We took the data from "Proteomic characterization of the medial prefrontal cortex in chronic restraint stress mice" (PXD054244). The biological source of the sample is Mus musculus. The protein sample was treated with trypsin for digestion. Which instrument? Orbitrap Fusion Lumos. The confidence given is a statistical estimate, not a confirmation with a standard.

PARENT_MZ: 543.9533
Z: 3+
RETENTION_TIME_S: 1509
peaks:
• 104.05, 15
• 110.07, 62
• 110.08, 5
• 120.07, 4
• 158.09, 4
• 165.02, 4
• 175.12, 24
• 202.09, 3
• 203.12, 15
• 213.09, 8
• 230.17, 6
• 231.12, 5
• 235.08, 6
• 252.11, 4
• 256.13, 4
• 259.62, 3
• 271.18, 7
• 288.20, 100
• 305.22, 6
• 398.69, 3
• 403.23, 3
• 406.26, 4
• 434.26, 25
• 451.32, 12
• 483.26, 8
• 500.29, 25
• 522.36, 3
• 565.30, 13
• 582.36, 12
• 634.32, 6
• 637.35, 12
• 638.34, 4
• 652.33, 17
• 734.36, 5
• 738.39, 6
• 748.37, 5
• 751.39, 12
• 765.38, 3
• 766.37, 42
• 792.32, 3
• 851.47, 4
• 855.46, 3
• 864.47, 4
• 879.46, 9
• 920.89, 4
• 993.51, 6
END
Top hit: (tmtpro)-EMSNINHPDIR - 0.99
Chemical formula: C62[13C]7H113N19[15N]2O22S; Calculated mass: 1628.8265 Da; Bonds covered: 10 of 10; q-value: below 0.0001; Protein's organism: Mus musculus
Peak identities:
104.05: M immonium
110.07: H immonium
158.09: y1-NH3
175.12: y1
202.09: SN internal
213.09: PD internal
252.11: NH internal
271.18: y2-NH3
288.20: y2
305.22: cleaved tag
403.23: y3
406.26: a1
434.26: b1
483.26: y4-NH3
500.29: y4
565.30: b2
634.32: b3-H2O
637.35: y5
652.33: b3
734.36: y6-NH3
738.39: a4
748.37: b4-H2O
751.39: y6
766.37: b4
851.47: a5
864.47: y7
879.46: b5
993.51: b6